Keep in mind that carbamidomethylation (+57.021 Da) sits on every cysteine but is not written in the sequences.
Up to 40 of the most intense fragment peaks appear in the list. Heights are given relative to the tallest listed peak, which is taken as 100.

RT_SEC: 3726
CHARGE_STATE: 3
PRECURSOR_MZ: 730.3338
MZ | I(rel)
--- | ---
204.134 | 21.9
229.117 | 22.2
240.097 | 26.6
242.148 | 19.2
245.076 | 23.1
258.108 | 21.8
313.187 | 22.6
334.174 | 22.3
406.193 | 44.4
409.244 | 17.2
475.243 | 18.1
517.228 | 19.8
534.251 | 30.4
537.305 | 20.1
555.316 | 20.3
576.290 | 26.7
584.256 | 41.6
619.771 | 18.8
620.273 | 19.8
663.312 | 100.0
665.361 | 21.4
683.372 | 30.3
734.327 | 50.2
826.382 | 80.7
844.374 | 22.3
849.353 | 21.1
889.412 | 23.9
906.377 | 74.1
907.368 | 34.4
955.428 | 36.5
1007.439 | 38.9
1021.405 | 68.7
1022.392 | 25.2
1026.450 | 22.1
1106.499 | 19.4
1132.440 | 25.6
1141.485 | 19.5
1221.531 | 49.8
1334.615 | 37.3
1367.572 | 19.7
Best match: QLALEQLDEQDGDAEQSN[Deamidated]GK, probability 0.99
PTMs: deamidation on N18
Molecular formula: C88H141N25O40
Precursor mass error: +1.3 ppm
Share of listed intensity explained: 40%
Protein match: Ubiquitin carboxyl-terminal hydrolase 48 (USP48, Q86UV5)
Position in protein: 604-623
Neutral mass: 2187.980 Da
Peak annotations: y_2 = 204.134 | y_4 = 406.193 | y_5 = 534.251 | y_7 = 734.327 | y_8 = 849.353 | y_9 = 906.377 | y_10 = 1021.405 | b_2 = 242.148 | b_3 = 313.187 | b_5 = 555.316 | b_6 = 683.372 | y_5-NH3 = 517.228 | y_11-NH3 = 1132.440 | b_4-NH3 = 409.244 | b_5-H2O = 537.305 | b_6-H2O = 665.361

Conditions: Material from Homo sapiens was analysed. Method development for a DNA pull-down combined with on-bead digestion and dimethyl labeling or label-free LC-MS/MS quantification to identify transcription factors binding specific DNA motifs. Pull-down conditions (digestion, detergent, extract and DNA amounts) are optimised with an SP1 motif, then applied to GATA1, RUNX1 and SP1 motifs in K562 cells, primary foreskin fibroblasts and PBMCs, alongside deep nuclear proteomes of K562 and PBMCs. The sample: strain: K562; treatment: none (nuclear proteome); extract: nuclear extract, FASP digest; method: label-free, SAX fractionation; fraction: SAX pH 3. Proteins were subjected to digestion with trypsin. Which fragmentation method? HCD.